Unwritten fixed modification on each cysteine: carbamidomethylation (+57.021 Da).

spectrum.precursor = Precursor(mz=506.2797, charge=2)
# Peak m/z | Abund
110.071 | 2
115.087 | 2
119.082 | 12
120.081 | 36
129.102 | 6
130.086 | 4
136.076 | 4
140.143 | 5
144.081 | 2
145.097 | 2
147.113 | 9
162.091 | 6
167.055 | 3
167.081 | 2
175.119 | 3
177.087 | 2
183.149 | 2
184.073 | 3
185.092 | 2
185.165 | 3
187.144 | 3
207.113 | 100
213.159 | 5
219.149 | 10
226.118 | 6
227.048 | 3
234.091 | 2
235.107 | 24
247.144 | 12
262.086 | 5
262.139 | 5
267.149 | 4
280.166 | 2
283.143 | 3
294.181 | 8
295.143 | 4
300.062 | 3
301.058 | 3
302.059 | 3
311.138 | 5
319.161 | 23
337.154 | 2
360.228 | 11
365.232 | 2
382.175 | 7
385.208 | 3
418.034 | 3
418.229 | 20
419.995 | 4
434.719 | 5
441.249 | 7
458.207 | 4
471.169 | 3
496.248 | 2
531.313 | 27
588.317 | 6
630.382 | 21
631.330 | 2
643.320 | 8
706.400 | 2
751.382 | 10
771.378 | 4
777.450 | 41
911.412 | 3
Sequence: SFFVLVGDK
Estimated probability: 99%
PTMs: none | Molecular formula: C49H74N10O13 | Calculated monoisotopic mass: 1010.5437 Da | Intensity explained: 69% | Bond coverage: 7 of 8 | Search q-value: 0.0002 | From protein: RNA cytidine acetyltransferase (NAT10, A0A0F7SQA9) | Precursor neutral mass: 1010.545 Da
Interpreted peaks: 147.113 -> y1; 262.139 -> y2; 319.161 -> y3; 418.229 -> y4; 531.313 -> y5; 630.382 -> y6; 777.450 -> y7; 235.107 -> b2; 382.175 -> b3; 129.102 -> y1-H2O; 130.086 -> y1-NH3; 207.113 -> a2; 185.165 -> int(VL-CO); 213.159 -> int(VL); 219.149 -> int(FV-CO); 247.144 -> int(FV); 267.149 -> int(FF-CO); 295.143 -> int(FF); 360.228 -> int(FVL); 385.208 -> int(LVGD); 120.081 -> imm F
Probable second peptide in the scan: TCYFFFK [z=2] - 262.086 -> b2; 294.181 -> y2; 441.249 -> y3; 588.317 -> y4; 751.382 -> y5; 911.412 -> y6

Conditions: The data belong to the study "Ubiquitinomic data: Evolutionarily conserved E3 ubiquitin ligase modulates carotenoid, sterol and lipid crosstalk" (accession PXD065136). The specimen is from Phaffia rhodozyma. Sample details: strain: CBS 6938; material: cells; time: 12 h culture; extract: K-ε-GG ubiquitin remnant peptide enrichment. Digestion: trypsin. The fragmentation method was HCD, and the measurements were made on Q Exactive HF-X.